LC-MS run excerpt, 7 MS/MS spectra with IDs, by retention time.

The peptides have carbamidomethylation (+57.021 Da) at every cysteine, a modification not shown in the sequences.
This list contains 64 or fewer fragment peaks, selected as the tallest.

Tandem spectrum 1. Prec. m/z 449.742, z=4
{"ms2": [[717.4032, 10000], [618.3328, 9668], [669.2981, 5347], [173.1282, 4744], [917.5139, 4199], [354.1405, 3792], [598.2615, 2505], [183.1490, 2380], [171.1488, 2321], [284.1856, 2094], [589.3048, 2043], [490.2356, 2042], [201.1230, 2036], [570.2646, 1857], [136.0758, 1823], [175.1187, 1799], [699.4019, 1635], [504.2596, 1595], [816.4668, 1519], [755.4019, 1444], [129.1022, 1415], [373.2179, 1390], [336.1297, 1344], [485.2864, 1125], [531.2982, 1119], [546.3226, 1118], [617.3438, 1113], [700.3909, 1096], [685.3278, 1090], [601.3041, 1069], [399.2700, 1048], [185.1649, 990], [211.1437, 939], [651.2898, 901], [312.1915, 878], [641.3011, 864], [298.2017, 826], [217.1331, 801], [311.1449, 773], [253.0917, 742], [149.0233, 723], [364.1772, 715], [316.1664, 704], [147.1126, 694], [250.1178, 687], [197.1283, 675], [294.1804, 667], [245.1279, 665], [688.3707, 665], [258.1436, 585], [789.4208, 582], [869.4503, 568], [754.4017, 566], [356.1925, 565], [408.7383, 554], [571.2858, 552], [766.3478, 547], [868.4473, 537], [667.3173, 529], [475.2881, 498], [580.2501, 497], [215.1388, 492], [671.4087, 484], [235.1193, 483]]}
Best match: TDHPFAPITVVSNNRK
Confidence: 0.99
Other candidates: none
Ions assigned:
| m/z | ion |
|---|---|
| 129.1022 | y1-H2O |
| 147.1126 | y1 |
| 173.1282 | int. TV-CO |
| 183.1490 | int. PI-CO |
| 197.1283 | int. IT-H2O |
| 201.1230 | int. TV |
| 211.1437 | int. PI |
| 215.1388 | int. IT |
| 217.1331 | int. PF-CO |
| 235.1193 | int. HP |
| 245.1279 | int. PF |
| 253.0917 | int. DH |
| 294.1804 | int. PIT-H2O |
| 312.1915 | int. PIT |
| 316.1664 | int. PFA |
| 336.1297 | b3-H2O |
| 354.1405 | b3 |
| 408.7383 | y7++ |
| 531.2982 | y4 |
| 570.2646 | a5 |
| 580.2501 | b5-H2O |
| 598.2615 | b5 |
| 601.3041 | y5-NH3 |
| 618.3328 | y5 |
| 641.3011 | a6 |
| 651.2898 | b6-H2O |
| 669.2981 | b6 |
| 717.4032 | y6 |
| 766.3478 | b7 |
| 816.4668 | y7 |
| 917.5139 | y8 |
Likely interfering peptide: VVNYNHLMPTR, 3+, precursor 448.57. Ions: y1 175.1187, y3 373.2179, y4 504.2596, y5 617.3438, y6 754.4017, y7 868.4473

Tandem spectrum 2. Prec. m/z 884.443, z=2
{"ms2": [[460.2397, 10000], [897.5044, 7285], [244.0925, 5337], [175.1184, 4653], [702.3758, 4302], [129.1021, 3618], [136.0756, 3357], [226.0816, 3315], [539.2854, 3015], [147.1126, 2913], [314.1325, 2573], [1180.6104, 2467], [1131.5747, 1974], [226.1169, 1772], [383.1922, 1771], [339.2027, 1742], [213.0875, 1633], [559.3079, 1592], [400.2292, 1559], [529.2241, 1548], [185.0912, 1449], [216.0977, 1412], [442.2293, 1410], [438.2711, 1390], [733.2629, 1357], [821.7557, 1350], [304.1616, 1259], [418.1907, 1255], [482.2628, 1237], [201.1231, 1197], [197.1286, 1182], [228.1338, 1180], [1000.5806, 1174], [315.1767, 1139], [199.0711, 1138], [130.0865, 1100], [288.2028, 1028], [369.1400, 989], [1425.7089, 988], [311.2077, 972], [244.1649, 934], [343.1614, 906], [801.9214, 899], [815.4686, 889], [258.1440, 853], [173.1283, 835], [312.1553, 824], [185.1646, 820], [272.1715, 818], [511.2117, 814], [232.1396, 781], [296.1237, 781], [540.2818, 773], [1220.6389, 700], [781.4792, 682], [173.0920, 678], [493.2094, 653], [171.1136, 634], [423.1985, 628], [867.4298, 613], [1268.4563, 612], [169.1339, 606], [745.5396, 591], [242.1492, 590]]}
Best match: ENVPDTSQPGAIVPSEK
Confidence: 0.90
Other candidates: none
Ions assigned:
| m/z | ion |
|---|---|
| 129.1021 | y1-H2O |
| 130.0865 | y1-NH3 |
| 147.1126 | y1 |
| 216.0977 | a2 |
| 226.0816 | b2-H2O |
| 226.1169 | int. PGA |
| 242.1492 | int. GAI |
| 244.0925 | b2 |
| 258.1440 | y2-H2O |
| 296.1237 | int. PDT-H2O |
| 312.1553 | int. VPD |
| 314.1325 | int. PDT |
| 339.2027 | int. PGAI |
| 343.1614 | b3 |
| 438.2711 | int. PGAIV |
| 442.2293 | y4-H2O |
| 460.2397 | y4 |
| 529.2241 | int. PDTSQ |
| 559.3079 | y5 |
| 897.5044 | y9 |
| 1425.7089 | y14 |

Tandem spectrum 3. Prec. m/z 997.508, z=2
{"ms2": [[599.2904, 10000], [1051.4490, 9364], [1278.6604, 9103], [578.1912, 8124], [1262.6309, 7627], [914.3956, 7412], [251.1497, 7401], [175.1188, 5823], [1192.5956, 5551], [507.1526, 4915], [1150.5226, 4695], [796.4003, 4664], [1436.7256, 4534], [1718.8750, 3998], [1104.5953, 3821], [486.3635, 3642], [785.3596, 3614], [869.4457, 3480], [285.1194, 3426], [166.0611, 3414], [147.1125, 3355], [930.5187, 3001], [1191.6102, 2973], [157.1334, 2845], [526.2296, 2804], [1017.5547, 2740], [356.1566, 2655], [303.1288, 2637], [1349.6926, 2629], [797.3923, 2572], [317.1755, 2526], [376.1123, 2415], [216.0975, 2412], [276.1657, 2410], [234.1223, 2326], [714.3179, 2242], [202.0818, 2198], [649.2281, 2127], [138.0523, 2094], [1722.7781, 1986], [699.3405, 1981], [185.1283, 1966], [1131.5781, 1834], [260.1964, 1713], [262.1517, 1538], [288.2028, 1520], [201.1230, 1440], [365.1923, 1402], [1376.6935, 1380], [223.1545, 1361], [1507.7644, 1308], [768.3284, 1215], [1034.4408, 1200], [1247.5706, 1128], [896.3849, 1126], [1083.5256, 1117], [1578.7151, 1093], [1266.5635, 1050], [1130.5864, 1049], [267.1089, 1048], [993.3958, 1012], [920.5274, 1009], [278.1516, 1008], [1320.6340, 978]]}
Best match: AISNTASASSSSGGGGTDLLLK
Confidence: 0.99
Other candidates: none
Ions assigned:
| m/z | ion |
|---|---|
| 147.1125 | y1 |
| 157.1334 | a2 |
| 185.1283 | b2 |
| 202.0818 | int. SGG |
| 216.0975 | int. GGT |
| 260.1964 | y2 |
| 285.1194 | int. SNT-H2O |
| 303.1288 | int. SNT |
| 486.3635 | y4 |
| 699.3405 | b8-NH3 |
| 796.4003 | y18-NH3++ |
| 930.5187 | y10 |
| 1017.5547 | y11 |
| 1104.5953 | y12 |
| 1191.6102 | y13 |
| 1278.6604 | y14 |
| 1349.6926 | y15 |
| 1436.7256 | y16 |
| 1507.7644 | y17 |
Likely interfering peptide: IHNSSNDEM(ox)NLGSWELVHEADGHETR, 3+, precursor 998.44. Ions: y1 175.1188, b2 251.1497, y2 276.1657, b3 365.1923, y5 599.2904, y6 714.3179, b7 768.3284, y8 914.3956, y9 1051.4490, y10 1150.5226, y15 1722.7781

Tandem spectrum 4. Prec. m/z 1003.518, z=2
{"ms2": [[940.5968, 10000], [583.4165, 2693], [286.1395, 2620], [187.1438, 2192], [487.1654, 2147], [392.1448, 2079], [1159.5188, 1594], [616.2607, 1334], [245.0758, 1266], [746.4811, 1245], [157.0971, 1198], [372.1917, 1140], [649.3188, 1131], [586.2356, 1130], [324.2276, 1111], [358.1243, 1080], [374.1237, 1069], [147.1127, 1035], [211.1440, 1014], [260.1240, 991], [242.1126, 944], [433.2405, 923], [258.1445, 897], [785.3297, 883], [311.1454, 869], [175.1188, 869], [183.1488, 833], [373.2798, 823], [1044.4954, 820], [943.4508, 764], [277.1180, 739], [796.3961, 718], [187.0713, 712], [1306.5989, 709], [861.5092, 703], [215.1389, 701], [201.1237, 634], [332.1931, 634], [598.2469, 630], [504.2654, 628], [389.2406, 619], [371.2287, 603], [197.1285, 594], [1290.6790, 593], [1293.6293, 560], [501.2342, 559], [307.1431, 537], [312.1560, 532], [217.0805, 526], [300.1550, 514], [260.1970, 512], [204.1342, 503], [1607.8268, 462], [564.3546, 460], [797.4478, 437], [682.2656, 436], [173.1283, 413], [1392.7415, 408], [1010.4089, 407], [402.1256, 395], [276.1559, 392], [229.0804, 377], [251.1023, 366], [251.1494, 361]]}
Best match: VGEISETSENVDYPILIK
Confidence: 0.99
Other candidates: none
Ions assigned:
| m/z | ion |
|---|---|
| 147.1127 | y1 |
| 157.0971 | b2 |
| 258.1445 | a3 |
| 260.1970 | y2 |
| 286.1395 | b3 |
| 373.2798 | y3 |
| 583.4165 | y5 |
| 746.4811 | y6 |
| 861.5092 | y7 |
| 1607.8268 | y14 |

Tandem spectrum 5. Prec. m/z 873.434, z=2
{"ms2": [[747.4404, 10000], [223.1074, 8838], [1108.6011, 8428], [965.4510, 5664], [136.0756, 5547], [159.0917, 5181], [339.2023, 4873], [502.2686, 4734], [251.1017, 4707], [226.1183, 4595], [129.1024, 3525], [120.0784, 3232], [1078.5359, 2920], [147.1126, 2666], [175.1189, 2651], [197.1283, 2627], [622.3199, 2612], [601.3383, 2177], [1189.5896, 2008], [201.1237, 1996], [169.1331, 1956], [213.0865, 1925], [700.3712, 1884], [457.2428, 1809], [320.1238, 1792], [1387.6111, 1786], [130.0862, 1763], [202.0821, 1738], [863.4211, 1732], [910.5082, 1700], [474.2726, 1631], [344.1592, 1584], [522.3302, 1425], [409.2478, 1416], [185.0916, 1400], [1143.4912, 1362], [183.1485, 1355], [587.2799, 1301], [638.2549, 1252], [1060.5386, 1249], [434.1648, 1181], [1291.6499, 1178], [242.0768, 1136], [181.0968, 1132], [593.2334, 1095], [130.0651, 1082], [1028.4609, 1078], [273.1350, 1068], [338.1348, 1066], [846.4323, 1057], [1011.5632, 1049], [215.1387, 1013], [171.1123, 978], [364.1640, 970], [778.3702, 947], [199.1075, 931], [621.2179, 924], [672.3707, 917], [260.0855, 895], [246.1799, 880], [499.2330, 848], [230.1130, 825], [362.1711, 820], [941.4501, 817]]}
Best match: SYSNWPTYPQLYVK
Confidence: 0.99
Other candidates: none
Ions assigned:
| m/z | ion |
|---|---|
| 129.1024 | y1-H2O |
| 130.0862 | y1-NH3 |
| 136.0756 | immonium Y |
| 147.1126 | y1 |
| 159.0917 | immonium W |
| 171.1123 | int. PT-CO |
| 181.0968 | int. PT-H2O |
| 199.1075 | int. PT |
| 202.0821 | int. SN |
| 223.1074 | a2 |
| 226.1183 | int. PQ |
| 246.1799 | y2 |
| 251.1017 | b2 |
| 320.1238 | b3-H2O |
| 338.1348 | b3 |
| 339.2023 | int. PQL |
| 344.1592 | int. PTY-H2O |
| 362.1711 | int. PTY |
| 409.2478 | y3 |
| 434.1648 | b4-H2O |
| 499.2330 | int. NWPT |
| 502.2686 | int. YPQL |
| 522.3302 | y4 |
| 587.2799 | int. PTYPQ |
| 601.3383 | int. PQLYV |
| 638.2549 | b5 |
| 700.3712 | int. PTYPQL |
| 747.4404 | y6 |
| 910.5082 | y7 |
| 1011.5632 | y8 |
| 1108.6011 | y9 |

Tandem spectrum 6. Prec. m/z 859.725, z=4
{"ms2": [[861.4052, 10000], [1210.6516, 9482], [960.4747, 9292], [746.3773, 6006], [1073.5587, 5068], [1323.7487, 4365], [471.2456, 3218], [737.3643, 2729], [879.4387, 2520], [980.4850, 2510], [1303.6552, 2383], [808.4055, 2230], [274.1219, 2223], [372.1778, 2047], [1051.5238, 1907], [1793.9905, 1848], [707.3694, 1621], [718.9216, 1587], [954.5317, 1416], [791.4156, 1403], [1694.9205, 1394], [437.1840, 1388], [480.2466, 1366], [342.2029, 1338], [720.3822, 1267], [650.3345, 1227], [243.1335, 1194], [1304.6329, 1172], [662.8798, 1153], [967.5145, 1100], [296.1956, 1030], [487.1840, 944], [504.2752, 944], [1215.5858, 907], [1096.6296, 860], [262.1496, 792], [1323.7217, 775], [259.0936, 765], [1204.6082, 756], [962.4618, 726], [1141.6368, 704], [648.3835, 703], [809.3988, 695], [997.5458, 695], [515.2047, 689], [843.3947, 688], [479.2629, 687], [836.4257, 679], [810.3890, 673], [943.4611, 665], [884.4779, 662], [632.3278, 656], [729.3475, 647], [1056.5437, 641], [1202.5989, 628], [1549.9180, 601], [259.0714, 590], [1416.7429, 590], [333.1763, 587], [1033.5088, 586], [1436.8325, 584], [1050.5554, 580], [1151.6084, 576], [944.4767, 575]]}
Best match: VLEEIPVVIHNSHLVNILLTEIVDNQELSR
Confidence: 0.90
Other candidates: none
Ions assigned:
| m/z | ion |
|---|---|
| 243.1335 | int. LE |
| 259.0936 | int. EE |
| 262.1496 | y2 |
| 296.1956 | int. PVV |
| 342.2029 | b3 |
| 372.1778 | int. LEE |
| 471.2456 | b4 |
| 504.2752 | y4 |
| 729.3475 | y6-NH3 |
| 746.3773 | y6 |
| 843.3947 | y7-H2O |
| 861.4052 | y7 |
| 960.4747 | y8 |
| 1056.5437 | y9-NH3 |
| 1073.5587 | y9 |
| 1202.5989 | y10 |
| 1303.6552 | y11 |
| 1416.7429 | y12 |
| 1793.9905 | b16 |

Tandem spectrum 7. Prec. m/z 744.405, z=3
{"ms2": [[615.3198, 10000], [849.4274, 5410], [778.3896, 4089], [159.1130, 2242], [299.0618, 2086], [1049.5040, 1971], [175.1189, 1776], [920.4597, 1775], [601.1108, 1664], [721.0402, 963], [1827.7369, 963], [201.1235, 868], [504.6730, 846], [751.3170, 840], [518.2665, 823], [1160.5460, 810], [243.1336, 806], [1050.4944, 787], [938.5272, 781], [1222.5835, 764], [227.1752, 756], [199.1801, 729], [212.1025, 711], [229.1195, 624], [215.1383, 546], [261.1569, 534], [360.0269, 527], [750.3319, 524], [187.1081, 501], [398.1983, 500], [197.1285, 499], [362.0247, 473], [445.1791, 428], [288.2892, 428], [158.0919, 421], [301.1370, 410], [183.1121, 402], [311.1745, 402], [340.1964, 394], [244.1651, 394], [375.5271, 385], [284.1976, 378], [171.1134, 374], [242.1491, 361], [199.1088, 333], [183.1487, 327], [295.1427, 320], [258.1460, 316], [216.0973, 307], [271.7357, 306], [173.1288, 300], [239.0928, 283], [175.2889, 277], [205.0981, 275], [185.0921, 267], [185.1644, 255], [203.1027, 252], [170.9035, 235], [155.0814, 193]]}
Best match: SVGTALSIAVGLLEAAYPNTGAR
Confidence: 0.90
Other candidates: none
Ions assigned:
| m/z | ion |
|---|---|
| 158.0919 | y1-NH3 |
| 159.1130 | a2 |
| 171.1134 | int. AV |
| 173.1288 | int. LS-CO |
| 175.1189 | y1 |
| 183.1121 | int. LS-H2O |
| 187.1081 | b2 |
| 199.1801 | int. LL-CO |
| 201.1235 | int. LS |
| 212.1025 | int. PN |
| 215.1383 | int. LE-CO |
| 216.0973 | int. NT |
| 227.1752 | int. LL |
| 243.1336 | int. LE |
| 258.1460 | int. VGT |
| 284.1976 | int. IAV |
| 398.1983 | b5-H2O |
| 518.2665 | y5 |
| 615.3198 | y6 |
| 778.3896 | y7 |
| 849.4274 | y8 |
| 920.4597 | y9 |
| 938.5272 | b11-H2O |
| 1049.5040 | y10 |

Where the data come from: Sample origin: Schistosoma mansoni. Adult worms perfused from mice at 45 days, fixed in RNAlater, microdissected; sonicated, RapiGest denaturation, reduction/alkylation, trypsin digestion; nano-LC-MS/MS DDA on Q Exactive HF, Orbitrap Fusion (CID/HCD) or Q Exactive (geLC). Sample conditions: material: male head; time: adult, 45 days after mouse infection; sex: male. Proteins were subjected to digestion with trypsin.